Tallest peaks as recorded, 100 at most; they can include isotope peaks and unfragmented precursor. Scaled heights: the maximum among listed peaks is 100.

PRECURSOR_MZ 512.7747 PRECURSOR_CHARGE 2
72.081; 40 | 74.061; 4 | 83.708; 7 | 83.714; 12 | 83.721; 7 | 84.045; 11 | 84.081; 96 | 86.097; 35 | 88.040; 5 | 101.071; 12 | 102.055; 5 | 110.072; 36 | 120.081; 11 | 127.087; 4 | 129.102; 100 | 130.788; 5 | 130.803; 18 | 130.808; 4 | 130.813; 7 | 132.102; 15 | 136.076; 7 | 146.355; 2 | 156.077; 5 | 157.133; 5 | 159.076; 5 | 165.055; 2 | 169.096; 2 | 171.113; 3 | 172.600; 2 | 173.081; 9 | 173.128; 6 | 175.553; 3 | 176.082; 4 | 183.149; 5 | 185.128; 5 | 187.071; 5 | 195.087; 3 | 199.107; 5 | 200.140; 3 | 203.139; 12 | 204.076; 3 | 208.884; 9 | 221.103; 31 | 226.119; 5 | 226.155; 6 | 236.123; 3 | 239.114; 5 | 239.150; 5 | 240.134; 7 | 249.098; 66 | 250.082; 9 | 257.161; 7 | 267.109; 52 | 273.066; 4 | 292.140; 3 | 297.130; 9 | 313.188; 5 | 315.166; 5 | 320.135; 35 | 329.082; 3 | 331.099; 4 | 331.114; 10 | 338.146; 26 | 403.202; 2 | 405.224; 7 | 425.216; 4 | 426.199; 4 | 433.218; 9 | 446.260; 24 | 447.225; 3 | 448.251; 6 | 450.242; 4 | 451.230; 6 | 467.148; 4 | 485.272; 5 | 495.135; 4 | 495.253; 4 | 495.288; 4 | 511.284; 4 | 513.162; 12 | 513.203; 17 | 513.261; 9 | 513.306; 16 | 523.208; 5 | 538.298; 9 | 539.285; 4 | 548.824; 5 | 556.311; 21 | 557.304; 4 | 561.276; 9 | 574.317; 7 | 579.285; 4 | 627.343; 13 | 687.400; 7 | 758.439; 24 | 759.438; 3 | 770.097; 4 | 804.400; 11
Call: EHALQKDAL (prob. 99%)
Molecular formula: C44H73N13O15
Monoisotopic mass: 1023.5349 Da
Precursor error: -0.1 ppm
Matched intensity: 53%
Bond coverage: 7 of 8
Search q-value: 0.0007
Protein match: Structural maintenance of chromosomes protein 4 (SMC4, Q9NTJ3)
Position in protein: 1004-1012
Species: Homo sapiens
Residues the ladder does not order: K6-D7
Assigned peaks: 132.102 is y1+ +L | 203.139 is y2+ +A | 446.260 is y4+ +KD | 574.317 is y5+ +Q | 687.400 is y6+ +L | 758.439 is y7+ +A | 448.251 is y8++ +H | 267.109 is b2+ +EH | 338.146 is b3+ +A | 451.230 is b4+ +L | 226.119 is b4++ | 579.285 is b5+ +Q | 447.225 is b8++ +KDA | 185.128 is y2-H2O+ | 556.311 is y5-H2O+ | 249.098 is b2-H2O+ | 320.135 is b3-H2O+ | 433.218 is b4-H2O+ | 561.276 is b5-H2O+ | 804.400 is b7-H2O+ | 102.055 is a1+ | 239.114 is a2+ | 159.076 is DA-CO internal | 187.071 is DA internal | 257.161 is QK internal | 313.188 is ALQ internal | 315.166 is KDA internal | 450.242 is HALQ internal | 485.272 is LQKD internal | 84.045 is imm E-H2O | 84.081 is imm K-NH3 | 86.097 is imm L/I | 88.040 is imm D | 101.071 is imm Q | 110.072 is imm H | 759.438 is y7+ isotope

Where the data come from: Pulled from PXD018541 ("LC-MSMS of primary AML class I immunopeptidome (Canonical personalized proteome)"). The material is from Homo sapiens. Sample conditions: material: leukemic blasts; clinical group: acute myeloid leukemia; extract: MHC class I peptides. Protease digestion: not performed. The measurements were made on Q Exactive HF.